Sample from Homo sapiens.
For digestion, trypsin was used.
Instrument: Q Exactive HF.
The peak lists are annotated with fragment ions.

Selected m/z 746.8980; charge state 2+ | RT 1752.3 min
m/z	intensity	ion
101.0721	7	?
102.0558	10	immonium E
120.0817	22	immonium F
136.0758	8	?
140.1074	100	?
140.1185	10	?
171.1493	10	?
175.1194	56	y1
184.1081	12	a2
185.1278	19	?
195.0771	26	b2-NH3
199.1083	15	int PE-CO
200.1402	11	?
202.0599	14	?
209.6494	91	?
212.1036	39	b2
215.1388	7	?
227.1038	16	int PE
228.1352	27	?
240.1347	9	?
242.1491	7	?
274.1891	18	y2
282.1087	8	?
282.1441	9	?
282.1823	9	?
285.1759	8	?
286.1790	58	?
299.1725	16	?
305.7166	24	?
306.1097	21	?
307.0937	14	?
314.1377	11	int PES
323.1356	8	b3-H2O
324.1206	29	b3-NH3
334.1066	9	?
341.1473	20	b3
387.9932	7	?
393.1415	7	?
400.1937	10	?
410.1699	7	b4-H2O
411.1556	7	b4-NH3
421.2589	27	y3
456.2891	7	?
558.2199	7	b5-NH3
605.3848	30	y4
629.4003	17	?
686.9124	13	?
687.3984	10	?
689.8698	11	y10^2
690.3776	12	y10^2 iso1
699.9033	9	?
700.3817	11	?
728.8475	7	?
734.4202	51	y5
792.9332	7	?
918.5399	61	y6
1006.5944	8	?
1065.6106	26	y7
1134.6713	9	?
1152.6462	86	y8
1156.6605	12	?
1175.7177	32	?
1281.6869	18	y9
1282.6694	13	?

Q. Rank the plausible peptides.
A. NPESFK(+56.03)EK(+56.03)FVR
Match confidence: 90%

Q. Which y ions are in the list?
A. y1, y2, y3, y4, y5, y6, y7, y8, y9 and y10.